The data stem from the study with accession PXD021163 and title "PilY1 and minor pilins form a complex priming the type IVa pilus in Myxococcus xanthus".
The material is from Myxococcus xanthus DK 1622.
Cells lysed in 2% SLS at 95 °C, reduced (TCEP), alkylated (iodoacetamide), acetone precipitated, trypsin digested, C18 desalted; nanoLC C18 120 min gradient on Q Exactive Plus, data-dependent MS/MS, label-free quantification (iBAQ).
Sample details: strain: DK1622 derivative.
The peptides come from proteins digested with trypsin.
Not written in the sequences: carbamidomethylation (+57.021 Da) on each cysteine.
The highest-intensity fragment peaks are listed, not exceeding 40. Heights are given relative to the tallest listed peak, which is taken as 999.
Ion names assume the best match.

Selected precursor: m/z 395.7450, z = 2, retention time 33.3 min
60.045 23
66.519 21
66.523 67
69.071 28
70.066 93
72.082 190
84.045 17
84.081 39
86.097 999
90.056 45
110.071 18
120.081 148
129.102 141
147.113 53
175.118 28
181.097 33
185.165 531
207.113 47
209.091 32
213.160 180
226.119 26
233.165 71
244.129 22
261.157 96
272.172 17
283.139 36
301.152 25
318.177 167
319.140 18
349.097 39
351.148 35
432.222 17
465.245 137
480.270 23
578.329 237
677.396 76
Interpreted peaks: y1 +K at 147.113 | y2 +N at 261.157 | y3 +G at 318.177 | y4 +F at 465.245 | y5 +L at 578.329 | y6 +V at 677.396 | b2 +IV at 213.160 | y1-18 at 129.102 | y2-17 at 244.129 | y3-17 at 301.152 | a2 at 185.165 | FGN internal at 319.140 | LFGN internal at 432.222 | Imm-V at 72.082 | Imm-K-17 at 84.081 | Imm-L/I at 86.097 | Imm-F at 120.081
Ranking:
  IVLFGNK | 0.99
Mods: none
Molecular formula: C38H63N9O9
Precursor mass error: +0.7 ppm
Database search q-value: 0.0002
From protein: Conserved domain protein (MXAN_5024, Q1D2E4)
Location: 113-119
Species: Myxococcus xanthus